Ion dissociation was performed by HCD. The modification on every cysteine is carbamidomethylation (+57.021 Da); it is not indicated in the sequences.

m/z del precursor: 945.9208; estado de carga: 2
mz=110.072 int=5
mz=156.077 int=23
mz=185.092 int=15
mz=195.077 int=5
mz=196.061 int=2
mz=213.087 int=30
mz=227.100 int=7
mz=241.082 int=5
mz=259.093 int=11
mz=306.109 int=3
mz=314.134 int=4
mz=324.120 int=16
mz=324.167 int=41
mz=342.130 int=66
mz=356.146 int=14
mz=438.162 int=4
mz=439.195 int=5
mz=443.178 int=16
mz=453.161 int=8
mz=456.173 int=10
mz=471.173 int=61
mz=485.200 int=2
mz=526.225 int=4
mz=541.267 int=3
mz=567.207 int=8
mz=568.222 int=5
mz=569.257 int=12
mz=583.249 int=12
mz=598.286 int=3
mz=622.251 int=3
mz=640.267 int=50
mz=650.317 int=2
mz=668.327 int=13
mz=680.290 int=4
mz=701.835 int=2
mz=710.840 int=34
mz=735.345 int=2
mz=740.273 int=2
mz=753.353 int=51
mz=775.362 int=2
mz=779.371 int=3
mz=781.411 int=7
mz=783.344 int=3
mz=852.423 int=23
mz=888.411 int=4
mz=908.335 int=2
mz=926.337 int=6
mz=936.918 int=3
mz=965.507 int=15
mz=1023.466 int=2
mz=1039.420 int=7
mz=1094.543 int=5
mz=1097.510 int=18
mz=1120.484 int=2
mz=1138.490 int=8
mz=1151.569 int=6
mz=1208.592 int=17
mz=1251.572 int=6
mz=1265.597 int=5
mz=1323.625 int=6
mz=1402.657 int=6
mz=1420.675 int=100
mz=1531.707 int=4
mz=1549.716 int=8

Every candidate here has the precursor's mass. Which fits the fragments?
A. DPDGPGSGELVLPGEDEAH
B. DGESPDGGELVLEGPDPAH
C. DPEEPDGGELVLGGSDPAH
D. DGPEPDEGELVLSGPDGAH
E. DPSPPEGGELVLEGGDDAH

DPEEPDGGELVLGGSDPAH, option C. b and y ions with a match: 6 for A, 4 for B, 27 for C, 13 for D and 5 for E.

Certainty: 0.99
What each peak is:
1420.675 y(15)
342.130 b(3)
471.173 b(4)
753.353 y(8)
640.267 y(7)
324.167 y(3)
710.840 y(15)^2
213.087 b(2)
156.077 y(1)
852.423 y(9)
1208.592 y(13)
324.120 b(3)-H2O
443.178 a(4)
185.092 a(2)
965.507 y(10)
356.146 int(PEE)
569.257 int(PDGGEL)
583.249 y(6)
259.093 int(EE)
456.173 int(PDGGE)
453.161 b(4)-H2O
1549.716 y(16)
1138.490 b(11)
1039.420 b(10)
1402.657 y(15)-H2O
926.337 b(9)
1251.572 b(12)
1323.625 y(14)
1151.569 y(12)
439.195 y(4)
1094.543 y(11)
110.072 immonium H
195.077 b(2)-H2O
568.222 b(5)
241.082 int(EE-H2O)
314.134 a(3)
526.225 y(5)
888.411 y(18)^2
1531.707 y(16)-H2O
936.918 prec-H2O^2
1120.484 b(11)-H2O
775.362 y(16)^2
908.335 b(9)-H2O
740.273 b(7)
701.835 y(15)-H2O^2
735.345 y(8)-H2O